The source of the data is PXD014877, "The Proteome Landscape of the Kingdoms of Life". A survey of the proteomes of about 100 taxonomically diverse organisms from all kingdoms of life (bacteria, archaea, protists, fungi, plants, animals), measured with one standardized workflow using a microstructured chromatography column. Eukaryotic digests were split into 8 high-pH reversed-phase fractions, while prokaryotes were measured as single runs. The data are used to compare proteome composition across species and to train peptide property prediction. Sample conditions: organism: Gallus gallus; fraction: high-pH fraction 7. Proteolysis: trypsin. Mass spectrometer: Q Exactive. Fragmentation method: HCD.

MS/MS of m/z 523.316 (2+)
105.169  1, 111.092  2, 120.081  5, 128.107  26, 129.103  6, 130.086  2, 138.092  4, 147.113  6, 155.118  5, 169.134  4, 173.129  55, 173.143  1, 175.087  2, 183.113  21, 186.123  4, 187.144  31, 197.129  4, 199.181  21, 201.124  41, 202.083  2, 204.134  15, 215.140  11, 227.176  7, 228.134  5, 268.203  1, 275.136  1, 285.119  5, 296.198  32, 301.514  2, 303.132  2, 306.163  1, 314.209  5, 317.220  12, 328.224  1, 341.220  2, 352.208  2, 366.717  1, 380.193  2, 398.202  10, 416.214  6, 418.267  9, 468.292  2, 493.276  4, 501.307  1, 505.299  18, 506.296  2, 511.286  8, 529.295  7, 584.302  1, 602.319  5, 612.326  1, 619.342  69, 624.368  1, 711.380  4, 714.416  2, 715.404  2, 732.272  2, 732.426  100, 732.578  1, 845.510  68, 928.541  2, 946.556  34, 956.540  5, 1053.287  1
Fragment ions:
147.113,y1
204.134,y2
317.220,y3
418.267,y4
505.299,y5
619.342,y6
732.426,y7
366.717,y7 2+
845.510,y8
946.556,y9
201.124,b2
314.209,b3
129.103,y1-H2O
130.086,y1-NH3
186.123,y2-H2O
602.319,y6-NH3
714.416,y7-H2O
715.404,y7-NH3
928.541,y9-H2O
183.113,b2-H2O
296.198,b3-H2O
173.129,a2
187.144,internal TI-CO
197.129,internal TI-H2O
199.181,internal II-CO
202.083,internal NS
215.140,internal TI
227.176,internal II
228.134,internal IN
285.119,internal NST-H2O
303.132,internal NST
328.224,internal TII
341.220,internal IIN
416.214,internal INST
Interpretation: VTIINSTLGK
Match confidence: confident, 99%
Monoisotopic mass: 1044.6179 Da
Cleavages seen: 9 of 9
Neutral mass: 1044.617 Da
Residues the ladder does not order: none